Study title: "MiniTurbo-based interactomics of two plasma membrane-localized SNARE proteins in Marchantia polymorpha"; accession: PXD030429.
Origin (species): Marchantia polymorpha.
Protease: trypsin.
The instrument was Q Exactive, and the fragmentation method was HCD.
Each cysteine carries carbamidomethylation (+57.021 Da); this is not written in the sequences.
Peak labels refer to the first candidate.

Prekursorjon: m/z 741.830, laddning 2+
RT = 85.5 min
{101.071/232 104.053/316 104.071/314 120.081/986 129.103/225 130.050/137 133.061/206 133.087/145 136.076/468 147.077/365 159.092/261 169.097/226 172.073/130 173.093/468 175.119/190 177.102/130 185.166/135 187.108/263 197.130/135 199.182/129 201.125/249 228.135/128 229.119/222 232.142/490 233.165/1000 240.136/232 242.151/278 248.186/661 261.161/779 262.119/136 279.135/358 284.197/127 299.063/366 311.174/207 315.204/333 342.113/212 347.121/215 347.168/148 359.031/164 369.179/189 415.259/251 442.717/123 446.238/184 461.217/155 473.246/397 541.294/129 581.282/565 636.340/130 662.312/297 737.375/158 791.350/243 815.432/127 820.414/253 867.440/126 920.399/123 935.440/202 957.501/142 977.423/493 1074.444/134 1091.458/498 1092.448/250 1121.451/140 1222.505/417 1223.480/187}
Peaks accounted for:
mz,ion
175.119,y1 +R
232.142,y2 +G
347.168,y3 +D
446.238,y4 +V
662.312,y6 +TD
791.350,y7 +E
920.399,y8 +E
977.423,y9 +G
1091.458,y10 +N
1222.505,y11 +M
261.161,b2 +IF
1074.444,y10-NH3
233.165,a2
104.053,imm M
120.081,imm F
Top hit: IFMNGEETDVDGR
ID confidence: very high
Close rivals: none in contention
Modifications: none
Formula: C61H95N17O24S
Monoisotopic mass: 1481.6457 Da
Share of listed intensity explained: 36%
From protein: Phytase-like domain-containing protein (AXG93_3472s1090, A0A176WNN9)
Position in protein: 217-229
Neutral mass: 1481.645 Da